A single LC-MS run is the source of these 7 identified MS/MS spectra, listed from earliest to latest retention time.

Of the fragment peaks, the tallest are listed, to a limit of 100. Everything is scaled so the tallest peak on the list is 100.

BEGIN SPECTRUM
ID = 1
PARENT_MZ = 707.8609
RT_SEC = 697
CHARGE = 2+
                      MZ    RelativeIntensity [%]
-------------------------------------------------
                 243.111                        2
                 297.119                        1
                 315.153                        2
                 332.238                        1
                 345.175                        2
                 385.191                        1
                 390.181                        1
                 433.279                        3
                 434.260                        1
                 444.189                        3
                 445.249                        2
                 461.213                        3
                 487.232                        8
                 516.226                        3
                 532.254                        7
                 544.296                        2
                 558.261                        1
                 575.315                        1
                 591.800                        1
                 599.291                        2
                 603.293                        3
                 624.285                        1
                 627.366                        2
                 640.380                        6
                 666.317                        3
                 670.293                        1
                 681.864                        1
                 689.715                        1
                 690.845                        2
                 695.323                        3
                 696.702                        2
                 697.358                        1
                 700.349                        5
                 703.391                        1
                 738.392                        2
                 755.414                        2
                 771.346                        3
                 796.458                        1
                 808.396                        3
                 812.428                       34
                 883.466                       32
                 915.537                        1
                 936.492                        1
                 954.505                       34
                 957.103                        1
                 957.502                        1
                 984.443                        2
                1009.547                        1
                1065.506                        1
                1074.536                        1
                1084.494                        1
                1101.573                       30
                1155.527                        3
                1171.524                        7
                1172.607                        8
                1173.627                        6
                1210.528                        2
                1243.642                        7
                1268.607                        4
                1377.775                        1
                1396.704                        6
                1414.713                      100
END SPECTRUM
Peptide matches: {"GNAAFAAGDHATAIK": "99%"}
Mods: none | Explained intensity: 75% | Backbone bonds with an ion: 11 of 14
Identified fragments:
* 243.111 = b3
* 297.119 = b4-NH3
* 444.189 = b5-NH3
* 461.213 = b5
* 532.254 = b6
* 603.293 = b7
* 640.380 = y6
* 738.392 = y7-NH3
* 755.414 = y7
* 812.428 = y8
* 883.466 = y9
* 936.492 = y10-H2O
* 954.505 = y10
* 1084.494 = b12
* 1101.573 = y11
* 1155.527 = b13
* 1172.607 = y12
* 1243.642 = y13
* 1268.607 = b14
* 1414.713 = prec

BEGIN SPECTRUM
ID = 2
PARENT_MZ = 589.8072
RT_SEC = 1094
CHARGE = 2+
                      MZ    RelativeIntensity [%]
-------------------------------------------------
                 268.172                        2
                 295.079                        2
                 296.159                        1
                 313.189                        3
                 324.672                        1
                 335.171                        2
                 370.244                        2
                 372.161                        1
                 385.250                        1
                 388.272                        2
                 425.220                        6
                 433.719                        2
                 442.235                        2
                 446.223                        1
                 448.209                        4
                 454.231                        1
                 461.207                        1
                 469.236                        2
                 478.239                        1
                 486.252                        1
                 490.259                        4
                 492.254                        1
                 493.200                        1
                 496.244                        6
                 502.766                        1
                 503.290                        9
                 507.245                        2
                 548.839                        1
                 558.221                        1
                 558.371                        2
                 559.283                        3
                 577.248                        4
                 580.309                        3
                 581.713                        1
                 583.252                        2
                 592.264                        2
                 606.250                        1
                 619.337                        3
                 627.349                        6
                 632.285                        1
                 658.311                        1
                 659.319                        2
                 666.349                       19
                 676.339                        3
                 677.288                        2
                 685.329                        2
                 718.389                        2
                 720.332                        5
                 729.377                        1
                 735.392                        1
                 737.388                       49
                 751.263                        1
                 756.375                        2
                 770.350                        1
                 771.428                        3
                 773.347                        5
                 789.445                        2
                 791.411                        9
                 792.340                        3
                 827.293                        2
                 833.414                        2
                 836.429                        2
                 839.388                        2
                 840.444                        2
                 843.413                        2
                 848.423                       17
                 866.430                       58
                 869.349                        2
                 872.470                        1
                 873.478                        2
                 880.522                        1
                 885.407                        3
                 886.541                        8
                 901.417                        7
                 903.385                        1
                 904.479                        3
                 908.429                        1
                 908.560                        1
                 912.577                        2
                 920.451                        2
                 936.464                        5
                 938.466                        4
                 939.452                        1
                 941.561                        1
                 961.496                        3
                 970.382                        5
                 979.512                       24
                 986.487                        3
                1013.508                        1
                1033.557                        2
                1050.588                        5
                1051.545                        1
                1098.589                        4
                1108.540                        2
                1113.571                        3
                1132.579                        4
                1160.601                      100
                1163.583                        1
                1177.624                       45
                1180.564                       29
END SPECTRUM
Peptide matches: {"QAIEAYDQLK": "99%"}
Mods: none | Explained intensity: 38% | Backbone bonds with an ion: 5 of 9
Identified fragments:
* 296.159 = b3-NH3
* 313.189 = b3
* 324.672 = y5-H2O^2
* 370.244 = y3-H2O
* 433.719 = y7^2
* 442.235 = b4
* 486.252 = y4-NH3
* 490.259 = y8^2
* 496.244 = b5-NH3
* 503.290 = y4
* 666.349 = y5
* 676.339 = b6
* 737.388 = y6
* 773.347 = b7-H2O
* 848.423 = y7-H2O
* 866.430 = y7
* 901.417 = b8-H2O
* 961.496 = y8-H2O
* 979.512 = y8

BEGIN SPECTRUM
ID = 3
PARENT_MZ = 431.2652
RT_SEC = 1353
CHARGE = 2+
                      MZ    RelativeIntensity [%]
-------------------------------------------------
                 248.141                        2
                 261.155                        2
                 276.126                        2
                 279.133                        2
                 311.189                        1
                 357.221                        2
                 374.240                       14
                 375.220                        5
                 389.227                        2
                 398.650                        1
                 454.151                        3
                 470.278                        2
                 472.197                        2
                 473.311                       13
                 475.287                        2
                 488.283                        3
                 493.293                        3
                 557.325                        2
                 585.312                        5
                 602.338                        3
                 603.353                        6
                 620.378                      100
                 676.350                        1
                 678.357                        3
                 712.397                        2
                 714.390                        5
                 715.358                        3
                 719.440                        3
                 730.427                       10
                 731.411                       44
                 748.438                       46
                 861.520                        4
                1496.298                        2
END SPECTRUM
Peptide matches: {"IQFVLNK": "99%"}
Mods: none | Explained intensity: 78% | Backbone bonds with an ion: 5 of 6
Identified fragments:
* 261.155 = y2
* 374.240 = y3
* 470.278 = b4-H2O
* 473.311 = y4
* 488.283 = b4
* 603.353 = y5-NH3
* 620.378 = y5
* 731.411 = y6-NH3
* 748.438 = y6
* 861.520 = prec

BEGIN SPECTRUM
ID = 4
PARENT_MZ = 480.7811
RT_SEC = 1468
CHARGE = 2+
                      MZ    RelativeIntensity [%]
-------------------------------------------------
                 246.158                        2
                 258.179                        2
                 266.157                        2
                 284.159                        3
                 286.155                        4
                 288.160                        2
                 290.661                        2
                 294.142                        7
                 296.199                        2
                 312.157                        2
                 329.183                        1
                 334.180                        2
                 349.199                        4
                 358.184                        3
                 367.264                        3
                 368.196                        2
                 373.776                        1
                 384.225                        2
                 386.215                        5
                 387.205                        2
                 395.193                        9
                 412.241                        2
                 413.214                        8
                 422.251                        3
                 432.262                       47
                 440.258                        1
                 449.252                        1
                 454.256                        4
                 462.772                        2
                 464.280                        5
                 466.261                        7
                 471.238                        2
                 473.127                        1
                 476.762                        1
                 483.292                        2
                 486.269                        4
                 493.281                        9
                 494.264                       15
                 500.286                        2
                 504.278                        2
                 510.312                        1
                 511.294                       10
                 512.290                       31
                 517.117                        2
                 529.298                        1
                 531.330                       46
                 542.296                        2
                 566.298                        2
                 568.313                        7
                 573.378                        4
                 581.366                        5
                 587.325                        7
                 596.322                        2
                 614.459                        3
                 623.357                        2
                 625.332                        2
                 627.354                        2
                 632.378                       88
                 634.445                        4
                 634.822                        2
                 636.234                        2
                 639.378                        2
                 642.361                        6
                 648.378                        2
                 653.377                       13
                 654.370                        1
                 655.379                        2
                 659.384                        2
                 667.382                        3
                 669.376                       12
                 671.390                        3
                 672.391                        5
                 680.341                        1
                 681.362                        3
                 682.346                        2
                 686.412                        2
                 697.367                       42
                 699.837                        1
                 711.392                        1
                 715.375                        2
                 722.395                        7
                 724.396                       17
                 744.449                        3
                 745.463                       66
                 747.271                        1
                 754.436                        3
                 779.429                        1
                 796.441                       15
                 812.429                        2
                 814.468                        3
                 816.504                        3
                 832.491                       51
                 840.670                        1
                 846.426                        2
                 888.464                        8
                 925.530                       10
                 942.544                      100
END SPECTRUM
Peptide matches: {"QSLTVWVK": "99%"}
Mods: none | Explained intensity: 48% | Backbone bonds with an ion: 6 of 7
Identified fragments:
* 286.155 = internal VW
* 312.157 = b3-NH3
* 329.183 = b3
* 387.205 = internal TVW
* 432.262 = y3
* 486.269 = internal TVWV
* 500.286 = internal LTVW
* 511.294 = b5-H2O
* 529.298 = b5
* 531.330 = y4
* 632.378 = y5
* 697.367 = b6-H2O
* 715.375 = b6
* 745.463 = y6
* 796.441 = b7-H2O
* 832.491 = y7

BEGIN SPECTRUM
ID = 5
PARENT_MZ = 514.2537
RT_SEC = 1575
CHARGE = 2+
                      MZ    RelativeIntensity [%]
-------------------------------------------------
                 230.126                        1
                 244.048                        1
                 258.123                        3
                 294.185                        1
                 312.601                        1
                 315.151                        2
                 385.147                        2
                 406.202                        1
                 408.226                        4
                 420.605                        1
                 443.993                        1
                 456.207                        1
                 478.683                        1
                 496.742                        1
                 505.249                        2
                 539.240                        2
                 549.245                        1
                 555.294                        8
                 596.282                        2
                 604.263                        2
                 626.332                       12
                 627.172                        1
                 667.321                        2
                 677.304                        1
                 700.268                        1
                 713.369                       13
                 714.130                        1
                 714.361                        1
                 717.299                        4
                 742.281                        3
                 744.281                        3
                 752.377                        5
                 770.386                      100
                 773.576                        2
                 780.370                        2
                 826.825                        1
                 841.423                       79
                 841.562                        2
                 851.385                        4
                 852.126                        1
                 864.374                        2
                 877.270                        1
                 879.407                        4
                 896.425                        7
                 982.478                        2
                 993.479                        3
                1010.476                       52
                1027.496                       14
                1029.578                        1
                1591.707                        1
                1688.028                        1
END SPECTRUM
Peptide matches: {"WAGSAFGGFK": "99%"}
Mods: none | Explained intensity: 63% | Backbone bonds with an ion: 8 of 9
Identified fragments:
* 230.126 = a2
* 258.123 = b2
* 294.185 = y2
* 315.151 = b3
* 408.226 = y4
* 505.249 = prec-H2O^2
* 555.294 = y5
* 626.332 = y6
* 677.304 = b7
* 713.369 = y7
* 752.377 = y8-H2O
* 770.386 = y8
* 841.423 = y9

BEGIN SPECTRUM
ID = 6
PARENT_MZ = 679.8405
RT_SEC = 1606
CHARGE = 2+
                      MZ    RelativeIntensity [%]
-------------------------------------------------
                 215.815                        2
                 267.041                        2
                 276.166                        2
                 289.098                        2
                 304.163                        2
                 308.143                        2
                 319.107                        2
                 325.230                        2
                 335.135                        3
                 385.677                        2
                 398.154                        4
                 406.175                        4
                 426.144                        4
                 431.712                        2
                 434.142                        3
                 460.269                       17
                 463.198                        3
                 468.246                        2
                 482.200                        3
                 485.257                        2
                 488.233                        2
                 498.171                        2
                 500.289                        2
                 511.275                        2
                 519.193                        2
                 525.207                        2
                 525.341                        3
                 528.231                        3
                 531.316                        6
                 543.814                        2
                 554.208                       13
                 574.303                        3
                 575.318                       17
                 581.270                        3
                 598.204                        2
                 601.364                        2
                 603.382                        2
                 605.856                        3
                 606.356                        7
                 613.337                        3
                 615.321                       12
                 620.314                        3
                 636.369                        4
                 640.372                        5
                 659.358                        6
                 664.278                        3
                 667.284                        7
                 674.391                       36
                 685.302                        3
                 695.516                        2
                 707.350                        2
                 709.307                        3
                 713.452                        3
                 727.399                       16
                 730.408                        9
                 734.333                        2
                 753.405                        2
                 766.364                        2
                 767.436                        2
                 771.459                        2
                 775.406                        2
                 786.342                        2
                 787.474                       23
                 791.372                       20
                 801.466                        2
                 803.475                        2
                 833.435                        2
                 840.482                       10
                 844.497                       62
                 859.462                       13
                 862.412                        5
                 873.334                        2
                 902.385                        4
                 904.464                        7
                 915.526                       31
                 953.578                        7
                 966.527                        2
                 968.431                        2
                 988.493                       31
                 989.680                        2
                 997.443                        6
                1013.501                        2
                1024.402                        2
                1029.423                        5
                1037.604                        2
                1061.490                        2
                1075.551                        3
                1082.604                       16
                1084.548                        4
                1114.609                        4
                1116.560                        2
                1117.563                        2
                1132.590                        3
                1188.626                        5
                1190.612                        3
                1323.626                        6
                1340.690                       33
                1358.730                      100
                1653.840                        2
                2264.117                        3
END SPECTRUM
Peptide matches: {"EPGC[Carbamidomethyl]AGLVDLATR": "99%"}
Mods: carbamidomethylation on C4 | Explained intensity: 31% | Backbone bonds with an ion: 9 of 12
Identified fragments:
* 276.166 = y2
* 289.098 = internal GC[Carbamidomethyl]A
* 426.144 = b4-H2O
* 554.208 = b6-H2O
* 575.318 = y5
* 615.321 = y12^2
* 667.284 = b7-H2O
* 674.391 = y6
* 685.302 = b7
* 766.364 = b8-H2O
* 787.474 = y7
* 844.497 = y8
* 915.526 = y9
* 1075.551 = y10
* 1132.590 = y11
Probably co-isolated: FKELISDLPAPK, charge 2, m/z 679.39; its peaks: y5 525.341, y6 640.372, y7 727.399, y8 840.482, y9 953.578

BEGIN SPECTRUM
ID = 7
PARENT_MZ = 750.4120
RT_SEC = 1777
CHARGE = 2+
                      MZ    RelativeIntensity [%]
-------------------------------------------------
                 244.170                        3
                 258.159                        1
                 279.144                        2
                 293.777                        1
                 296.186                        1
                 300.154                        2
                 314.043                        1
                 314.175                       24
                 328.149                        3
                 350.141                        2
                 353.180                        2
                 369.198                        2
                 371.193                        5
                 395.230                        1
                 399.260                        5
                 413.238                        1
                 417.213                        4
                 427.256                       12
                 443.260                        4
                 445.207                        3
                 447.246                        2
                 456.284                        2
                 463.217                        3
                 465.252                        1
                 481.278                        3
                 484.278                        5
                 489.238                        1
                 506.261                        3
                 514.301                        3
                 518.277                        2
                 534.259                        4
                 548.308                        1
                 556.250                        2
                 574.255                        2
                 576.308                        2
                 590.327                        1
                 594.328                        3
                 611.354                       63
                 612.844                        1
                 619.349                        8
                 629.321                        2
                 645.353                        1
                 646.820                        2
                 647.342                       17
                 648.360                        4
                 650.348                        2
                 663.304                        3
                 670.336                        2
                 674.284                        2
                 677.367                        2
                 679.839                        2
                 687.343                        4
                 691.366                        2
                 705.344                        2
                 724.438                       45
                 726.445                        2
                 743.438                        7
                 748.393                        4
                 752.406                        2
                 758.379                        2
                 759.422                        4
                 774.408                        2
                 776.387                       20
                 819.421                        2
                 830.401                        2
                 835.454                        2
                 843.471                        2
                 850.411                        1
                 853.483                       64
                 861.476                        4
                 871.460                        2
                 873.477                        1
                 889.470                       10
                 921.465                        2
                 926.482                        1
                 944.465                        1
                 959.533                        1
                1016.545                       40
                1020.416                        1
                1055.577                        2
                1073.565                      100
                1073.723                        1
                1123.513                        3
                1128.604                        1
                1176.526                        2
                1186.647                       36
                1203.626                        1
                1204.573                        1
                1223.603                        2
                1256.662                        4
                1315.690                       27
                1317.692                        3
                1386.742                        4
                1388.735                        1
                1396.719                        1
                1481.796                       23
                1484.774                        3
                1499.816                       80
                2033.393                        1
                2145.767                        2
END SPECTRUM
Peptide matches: {"LAELGYELPAAGAPK": "99%"}
Mods: none | Explained intensity: 79% | Backbone bonds with an ion: 12 of 14
Identified fragments:
* 244.170 = y2
* 300.154 = internal ELG
* 314.175 = b3
* 371.193 = internal AELG
* 399.260 = a4
* 427.256 = b4
* 443.260 = y5
* 456.284 = a5
* 463.217 = internal ELGY
* 484.278 = b5
* 514.301 = y6
* 594.328 = y7-NH3
* 611.354 = y7
* 619.349 = a6
* 647.342 = b6
* 724.438 = y8
* 748.393 = a7
* 758.379 = b7-H2O
* 776.387 = b7
* 853.483 = y9
* 861.476 = a8
* 871.460 = b8-H2O
* 889.470 = b8
* 1016.545 = y10
* 1073.565 = y11
* 1128.604 = b11
* 1186.647 = y12
* 1256.662 = b13
* 1315.690 = y13
* 1386.742 = y14
* 1499.816 = prec

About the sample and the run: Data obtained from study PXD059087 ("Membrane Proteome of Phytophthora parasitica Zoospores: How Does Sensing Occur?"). The sample was sourced from Phytophthora nicotianae. The sample: material: zoospore flagella membrane fraction; time: zoospore stage; medium: V8 liquid medium, then 2% water agar for 7 days, zoospores released in water; extract: membrane-enriched (Mem-PER), SDS-PAGE gel band in-gel tryptic digest. Protease used: trypsin. For these measurements the instrument was timsTOF Pro.